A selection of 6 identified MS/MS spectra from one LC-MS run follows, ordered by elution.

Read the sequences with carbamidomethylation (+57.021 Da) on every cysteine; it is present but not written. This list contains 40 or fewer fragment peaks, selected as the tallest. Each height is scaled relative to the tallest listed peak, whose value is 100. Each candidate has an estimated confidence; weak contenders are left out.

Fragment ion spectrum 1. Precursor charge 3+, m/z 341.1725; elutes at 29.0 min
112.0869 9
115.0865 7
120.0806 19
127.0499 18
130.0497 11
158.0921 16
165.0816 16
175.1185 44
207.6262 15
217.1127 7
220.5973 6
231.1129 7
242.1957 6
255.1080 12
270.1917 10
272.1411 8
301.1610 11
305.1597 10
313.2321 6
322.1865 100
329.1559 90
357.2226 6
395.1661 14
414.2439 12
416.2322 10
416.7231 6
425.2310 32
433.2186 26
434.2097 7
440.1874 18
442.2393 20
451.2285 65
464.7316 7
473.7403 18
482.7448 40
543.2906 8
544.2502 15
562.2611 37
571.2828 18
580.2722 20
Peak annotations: {"y2": 322.1865, "b3": 329.1559, "y3": 451.2285, "y1": 175.1185, "y7++": 482.7448, "y4-H2O": 562.2611, "y6++": 425.2310, "y3-H2O": 433.2186, "b4": 442.2393, "y4": 580.2722, "immonium F": 120.0806, "b5": 571.2828, "y7-H2O++": 473.7403, "y1-NH3": 158.0921, "b3++": 165.0816, "a4": 414.2439, "a3": 301.1610, "RL internal": 270.1917, "y2-NH3": 305.1597, "immonium R-NH3": 112.0869, "a5": 543.2906, "y3-H2O++": 217.1127, "RL-CO internal": 242.1957}
Best match: GDRLEEFR
Confidence: secure
Other contenders: none in contention
Molecular formula: C43H68N14O15 | Theoretical neutral mass: 1020.4989 Da | Protein match: Peroxiredoxin-4 (PRDX4, Q13162) | Location: 132-139 | Organism: Homo sapiens | Order not fixed by the main ion series: none

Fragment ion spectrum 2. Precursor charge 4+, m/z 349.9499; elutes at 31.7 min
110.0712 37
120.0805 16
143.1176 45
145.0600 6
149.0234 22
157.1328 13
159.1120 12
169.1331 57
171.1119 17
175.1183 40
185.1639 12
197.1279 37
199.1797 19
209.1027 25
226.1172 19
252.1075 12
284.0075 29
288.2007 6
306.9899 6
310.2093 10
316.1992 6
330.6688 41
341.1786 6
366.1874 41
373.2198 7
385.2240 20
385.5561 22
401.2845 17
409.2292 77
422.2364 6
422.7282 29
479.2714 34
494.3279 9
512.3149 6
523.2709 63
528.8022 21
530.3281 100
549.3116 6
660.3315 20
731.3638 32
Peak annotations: {"y3": 409.2292, "y4": 523.2709, "VP-CO internal": 169.1331, "y6++": 366.1874, "y5++": 330.6688, "y1": 175.1183, "immonium H": 110.0712, "VP internal": 197.1279, "y8++": 479.2714, "y6": 731.3638, "y7++": 422.7282, "AH internal": 209.1027, "y10+++ isotope": 385.5561, "y9++": 528.8022, "y5": 660.3315, "y10+++": 385.2240, "b3-H2O": 226.1172, "HN internal": 252.1075, "PVL internal": 310.2093, "PVLLA internal": 494.3279, "b4": 341.1786, "b2": 145.0600, "b5-H2O": 422.2364}
Best match: GSVPVLLAHNPHR
Confidence: secure
Other contenders: none in contention
Molecular formula: C62H101N21O16 | Theoretical neutral mass: 1395.7735 Da | Protein match: Neutral alpha-glucosidase AB (GANAB, Q14697) | Location: 297-309 | Organism: Homo sapiens | Order not fixed by the main ion series: G1-S2, P11-H12

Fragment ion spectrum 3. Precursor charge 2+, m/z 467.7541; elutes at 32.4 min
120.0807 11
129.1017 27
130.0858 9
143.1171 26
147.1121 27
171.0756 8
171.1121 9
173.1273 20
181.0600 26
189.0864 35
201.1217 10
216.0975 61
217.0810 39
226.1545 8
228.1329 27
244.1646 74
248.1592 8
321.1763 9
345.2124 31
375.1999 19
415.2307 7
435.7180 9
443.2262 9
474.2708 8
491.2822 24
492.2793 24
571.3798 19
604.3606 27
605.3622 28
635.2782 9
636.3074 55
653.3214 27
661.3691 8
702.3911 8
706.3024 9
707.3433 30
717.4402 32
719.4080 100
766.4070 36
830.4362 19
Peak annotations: {"y6": 719.4080, "y2": 244.1646, "b2": 216.0975, "y3": 345.2124, "y5": 605.3622, "y1-H2O": 129.1017, "NL internal": 228.1329, "y1": 147.1121, "y4": 492.2793, "y7-NH3": 830.4362, "NLF internal": 375.1999, "immonium F": 120.0807, "y1-NH3": 130.0858, "b4": 443.2262, "y4-H2O": 474.2708, "y2-H2O": 226.1545, "y7-H2O++": 415.2307}
Best match: SQNLFTPK
Confidence: secure
Other contenders: none in contention
Molecular formula: C42H67N11O13 | Theoretical neutral mass: 933.4920 Da | Protein match: Dolichyl-diphosphooligosaccharide--protein glycosyltransferase subunit 2 (RPN2, P04844) | Location: 516-523 | Organism: Homo sapiens | Order not fixed by the main ion series: S1-Q2

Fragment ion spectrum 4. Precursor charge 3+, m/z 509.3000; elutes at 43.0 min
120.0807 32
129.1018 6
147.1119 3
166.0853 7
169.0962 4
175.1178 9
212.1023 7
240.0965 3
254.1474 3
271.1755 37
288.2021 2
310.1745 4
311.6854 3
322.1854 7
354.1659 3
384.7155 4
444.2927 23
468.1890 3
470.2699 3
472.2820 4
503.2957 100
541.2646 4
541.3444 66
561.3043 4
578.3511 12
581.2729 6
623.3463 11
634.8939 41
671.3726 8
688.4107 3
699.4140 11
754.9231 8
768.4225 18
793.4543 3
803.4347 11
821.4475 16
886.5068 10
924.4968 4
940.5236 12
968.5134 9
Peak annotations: {"p-H2O+++": 503.2957, "y5": 541.3444, "y11++": 634.8939, "y5++": 271.1755, "immonium F": 120.0807, "y4": 444.2927, "b7-NH3": 821.4475, "y10++": 578.3511, "b5-NH3": 623.3463, "y12++": 699.4140, "y8": 886.5068, "y1": 175.1178, "b8-NH3": 968.5134, "b10-H2O++": 561.3043, "b2-H2O": 240.0965, "PGV internal": 254.1474, "b5-H2O++": 311.6854, "b3-NH3": 354.1659, "y6": 688.4107, "y2": 288.2021}
Best match: QELLRPTFPGVIR
Confidence: secure
Other contenders: none in contention
Molecular formula: C70H116N20O18 | Theoretical neutral mass: 1524.8776 Da | Protein match: UDP-glucose:glycoprotein glucosyltransferase 1 (UGGT1, Q9NYU2) | Location: 478-490 | Organism: Homo sapiens | Order not fixed by the main ion series: L4-R5, P6-T7, G10-V11

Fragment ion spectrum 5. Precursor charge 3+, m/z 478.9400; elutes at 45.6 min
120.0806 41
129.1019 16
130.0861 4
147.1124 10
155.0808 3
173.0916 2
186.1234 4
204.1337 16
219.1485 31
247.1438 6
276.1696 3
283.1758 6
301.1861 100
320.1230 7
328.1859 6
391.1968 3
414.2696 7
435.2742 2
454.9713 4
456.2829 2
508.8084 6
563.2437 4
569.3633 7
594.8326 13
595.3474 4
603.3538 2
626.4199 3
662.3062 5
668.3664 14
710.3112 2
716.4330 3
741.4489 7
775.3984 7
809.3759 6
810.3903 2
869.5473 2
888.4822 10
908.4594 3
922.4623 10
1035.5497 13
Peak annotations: {"y3": 301.1861, "immonium F": 120.0806, "a2": 219.1485, "y2": 204.1337, "y1-H2O": 129.1019, "y12++": 668.3664, "y11++": 594.8326, "y1": 147.1124, "y7": 741.4489, "y4": 414.2696, "FGD internal": 320.1230, "b2": 247.1438, "DVL internal": 328.1859, "b7": 809.3759, "y9++": 508.8084, "y3-H2O": 283.1758, "y1-NH3": 130.0861, "y2-H2O": 186.1234, "y6": 626.4199, "a3": 276.1696, "PG internal": 155.0808, "DFK internal": 391.1968, "y8": 869.5473, "KDVL internal": 456.2829, "y8++": 435.2742}
Best match: VFGDFKDVLIPGK
Confidence: probable
Other contenders: none in contention
Molecular formula: C69H107N15O18 | Theoretical neutral mass: 1433.7919 Da | Protein match: Endoplasmic reticulum resident protein 44 (ERP44, Q9BS26) | Location: 331-343 | Organism: Homo sapiens | Order not fixed by the main ion series: G3-D4, V8-L9

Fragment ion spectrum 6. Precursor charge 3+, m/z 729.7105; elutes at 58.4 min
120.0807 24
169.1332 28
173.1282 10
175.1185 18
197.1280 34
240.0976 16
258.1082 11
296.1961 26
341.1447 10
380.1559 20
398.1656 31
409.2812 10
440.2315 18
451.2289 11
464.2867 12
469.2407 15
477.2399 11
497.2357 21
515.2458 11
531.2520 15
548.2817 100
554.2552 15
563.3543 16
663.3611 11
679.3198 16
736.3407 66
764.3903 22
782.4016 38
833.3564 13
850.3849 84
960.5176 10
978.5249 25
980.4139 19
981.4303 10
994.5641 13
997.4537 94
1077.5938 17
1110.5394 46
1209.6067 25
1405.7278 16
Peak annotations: {"y4": 548.2817, "y8": 997.4537, "y7": 850.3849, "y6": 736.3407, "y9": 1110.5394, "b8": 782.4016, "PV internal": 197.1280, "b4-H2O": 398.1656, "PV-CO internal": 169.1332, "PVV internal": 296.1961, "y10": 1209.6067, "b10": 978.5249, "immonium F": 120.0807, "b8-H2O": 764.3903, "b5-H2O": 497.2357, "y1": 175.1185, "b11": 1077.5938, "y12": 1405.7278, "y5": 679.3198, "b2-H2O": 240.0976, "b6-H2O": 554.2552, "y4-NH3": 531.2520, "y7-NH3": 833.3564, "b5": 515.2458, "y3": 451.2289, "b2": 258.1082, "b10-H2O": 960.5176, "b3-H2O": 341.1447, "LPVV internal": 409.2812}
Best match: EQTGVGPLPVVLFNGMPFER
Confidence: secure
Other contenders: none in contention
Molecular formula: C100H155N25O28S | Theoretical neutral mass: 2186.1194 Da | Protein match: UDP-glucose:glycoprotein glucosyltransferase 1 (UGGT1, Q9NYU2) | Location: 624-643 | Organism: Homo sapiens | Order not fixed by the main ion series: E1-Q2, T3-V5, G6-L8, P9-V10, F18-E19

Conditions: Sample origin: Homo sapiens. Peptide fragmentation: HCD.